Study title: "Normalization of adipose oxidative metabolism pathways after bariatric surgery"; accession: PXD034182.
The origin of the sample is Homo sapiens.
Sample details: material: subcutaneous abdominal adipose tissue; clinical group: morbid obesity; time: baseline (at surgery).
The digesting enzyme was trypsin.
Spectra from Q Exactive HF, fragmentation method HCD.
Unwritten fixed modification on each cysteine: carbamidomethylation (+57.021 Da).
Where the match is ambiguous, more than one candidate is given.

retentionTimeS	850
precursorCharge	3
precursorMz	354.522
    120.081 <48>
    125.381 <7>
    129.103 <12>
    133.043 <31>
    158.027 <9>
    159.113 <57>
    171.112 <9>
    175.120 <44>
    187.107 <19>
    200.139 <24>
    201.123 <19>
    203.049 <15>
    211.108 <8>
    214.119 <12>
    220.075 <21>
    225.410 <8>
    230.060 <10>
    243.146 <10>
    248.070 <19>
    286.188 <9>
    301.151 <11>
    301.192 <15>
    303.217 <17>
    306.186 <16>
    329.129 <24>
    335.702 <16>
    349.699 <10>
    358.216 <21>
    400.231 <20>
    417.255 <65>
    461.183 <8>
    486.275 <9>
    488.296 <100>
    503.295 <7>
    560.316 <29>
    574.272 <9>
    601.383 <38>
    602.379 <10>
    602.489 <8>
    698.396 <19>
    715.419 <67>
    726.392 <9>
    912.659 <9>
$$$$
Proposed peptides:
  CSVNLANKR - 0.99
Modifications: only the fixed ones
Matched intensity: 71%
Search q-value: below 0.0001
Observed mass: 1060.544 Da
Order not fixed by the main ion series: C1-S2
Assigned peaks: 175.120 (y1), 303.217 (y2), 417.255 (y3), 488.296 (y4), 601.383 (y5), 301.192 (y5^2+), 715.419 (y6), 358.216 (y6^2+), 248.070 (b2), 461.183 (b4), 574.272 (b5), 286.188 (y2-17), 400.231 (y3-17), 698.396 (y6-17), 349.699 (y6-17^2+), 230.060 (b2-18), 329.129 (b3-18), 133.043 (a1), 220.075 (a2), 159.113 (internal-SV-28), 187.107 (internal-SV), 214.119 (internal-VN), 243.146 (internal-NK), 301.151 (internal-SVN)